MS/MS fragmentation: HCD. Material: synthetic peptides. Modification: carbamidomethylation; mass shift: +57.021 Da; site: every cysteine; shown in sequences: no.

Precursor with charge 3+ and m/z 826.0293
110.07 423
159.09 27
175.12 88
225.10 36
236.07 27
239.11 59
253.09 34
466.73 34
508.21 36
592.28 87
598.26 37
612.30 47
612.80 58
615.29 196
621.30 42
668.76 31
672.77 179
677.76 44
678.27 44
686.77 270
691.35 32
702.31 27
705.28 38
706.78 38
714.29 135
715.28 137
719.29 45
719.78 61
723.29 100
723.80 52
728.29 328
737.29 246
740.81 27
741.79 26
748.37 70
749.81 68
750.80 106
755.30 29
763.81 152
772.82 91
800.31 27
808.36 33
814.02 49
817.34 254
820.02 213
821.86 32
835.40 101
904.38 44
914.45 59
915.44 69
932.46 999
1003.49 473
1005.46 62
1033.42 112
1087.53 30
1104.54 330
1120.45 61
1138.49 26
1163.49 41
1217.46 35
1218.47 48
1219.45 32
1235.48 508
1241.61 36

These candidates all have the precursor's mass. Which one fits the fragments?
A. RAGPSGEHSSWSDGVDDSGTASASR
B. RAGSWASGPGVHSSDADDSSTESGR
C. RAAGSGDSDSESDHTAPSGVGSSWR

Answer: C

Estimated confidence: very high, 99%
Peak annotations: 175.12 (y1), 592.28 (y5), 691.35 (y6), 748.37 (y7), 835.40 (y8), 932.46 (y9), 466.73 (y9 2+), 1003.49 (y10), 1104.54 (y11), 1241.61 (y12), 621.30 (y12 2+), 615.29 (b7), 702.31 (b8), 817.34 (b9), 904.38 (b10), 1033.42 (b11), 1120.45 (b12), 1235.48 (b13), 686.77 (b14 2+), 737.29 (b15 2+), 772.82 (b16 2+), 914.45 (y9-H2O), 915.44 (y9-NH3), 612.30 (y12-H2O 2+), 612.80 (y12-NH3 2+), 821.86 (y16-NH3 2+), 598.26 (b7-NH3), 800.31 (b9-NH3), 508.21 (b11-H2O 2+), 1217.46 (b13-H2O), 1218.47 (b13-NH3), 677.76 (b14-H2O 2+), 728.29 (b15-H2O 2+), 763.81 (b16-H2O 2+), 820.02 (parent-H2O 3+), 225.10 (DH-CO internal), 239.11 (HT internal), 253.09 (DH internal), 110.07 (immonium H), 159.09 (immonium W)